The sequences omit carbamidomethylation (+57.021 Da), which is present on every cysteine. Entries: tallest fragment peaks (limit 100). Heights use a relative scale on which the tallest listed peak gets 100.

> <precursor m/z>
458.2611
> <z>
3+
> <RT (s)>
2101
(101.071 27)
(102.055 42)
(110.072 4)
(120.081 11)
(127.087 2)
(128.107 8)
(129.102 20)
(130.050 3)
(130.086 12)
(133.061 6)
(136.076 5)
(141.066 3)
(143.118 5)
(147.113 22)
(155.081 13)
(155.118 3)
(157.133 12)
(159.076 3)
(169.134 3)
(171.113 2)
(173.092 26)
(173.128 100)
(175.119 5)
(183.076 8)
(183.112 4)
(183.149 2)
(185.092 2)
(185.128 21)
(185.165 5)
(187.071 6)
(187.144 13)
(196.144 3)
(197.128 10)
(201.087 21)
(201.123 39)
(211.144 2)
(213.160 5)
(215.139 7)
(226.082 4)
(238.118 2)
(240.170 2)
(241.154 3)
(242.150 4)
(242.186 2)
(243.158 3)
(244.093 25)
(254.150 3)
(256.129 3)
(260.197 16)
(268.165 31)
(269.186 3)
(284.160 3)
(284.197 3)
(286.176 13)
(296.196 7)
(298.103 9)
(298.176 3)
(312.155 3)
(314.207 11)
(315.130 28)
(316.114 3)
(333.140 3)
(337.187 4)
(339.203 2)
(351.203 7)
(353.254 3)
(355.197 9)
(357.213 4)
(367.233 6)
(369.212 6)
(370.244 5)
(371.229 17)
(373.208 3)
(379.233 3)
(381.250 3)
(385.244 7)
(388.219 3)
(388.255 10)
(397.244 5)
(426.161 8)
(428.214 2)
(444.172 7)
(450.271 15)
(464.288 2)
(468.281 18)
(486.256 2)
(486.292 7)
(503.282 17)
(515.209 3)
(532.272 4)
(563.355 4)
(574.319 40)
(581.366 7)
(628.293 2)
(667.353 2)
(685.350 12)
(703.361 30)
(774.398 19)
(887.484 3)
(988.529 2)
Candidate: TVIATLAEADQIK
ID confidence: high
Mods: none | Error: +0.4 ppm | Share of listed intensity explained: 80% | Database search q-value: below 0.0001 | Protein: peptidase Do (VSAL_I2667, B6ELY8) | Species: Aliivibrio salmonicida | Residues whose order the peaks leave open: T1-V2
Annotation: 101.071: imm(Q), 102.055: imm(E), 129.102: y1-18, 130.086: y1-17, 147.113: y1, 155.081: internal-AT-18, 157.133: internal-IA-28, 159.076: internal-AD-28, 173.092: internal-AT, 173.128: a2, 183.076: internal-AE-18, 183.112: b2-18, 185.128: internal-IA, 185.165: internal-VI-28, 187.071: internal-AD, 187.144: internal-TL-28, 197.128: internal-TL-18, 201.087: internal-AE, 201.123: b2, 213.160: internal-VI, 215.139: internal-TL, 242.150: internal-QI, 242.186: y2-18, 244.093: internal-DQ, 260.197: y2, 268.165: internal-IAT-18, 284.197: internal-VIA, 286.176: internal-IAT, 296.196: b3-18, 298.103: internal-EAD-18, 314.207: b3, 315.130: internal-ADQ, 316.114: internal-EAD, 357.213: internal-ATLA, 367.233: b4-18, 370.244: y3-18, 371.229: y3-17, 385.244: b4, 388.255: y3, 428.214: internal-ADQI, 444.172: internal-EADQ, 468.281: b5-18, 486.256: y4-17, 486.292: b5, 503.282: y4, 574.319: y5, 581.366: b6-18, 685.350: y6-18, 703.361: y6, 774.398: y7, 887.484: y8, 988.529: y9

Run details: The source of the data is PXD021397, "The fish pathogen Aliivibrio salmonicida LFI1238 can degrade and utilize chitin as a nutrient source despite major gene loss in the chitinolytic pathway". Source species: Aliivibrio salmonicida LFI1238. Sample details: strain: LFI1238; medium: minimal medium with 1% beta-chitin as sole carbon source; time: mid-exponential phase. Proteolysis was carried out with trypsin. Fragmentation was carried out by HCD, with Q Exactive as the instrument.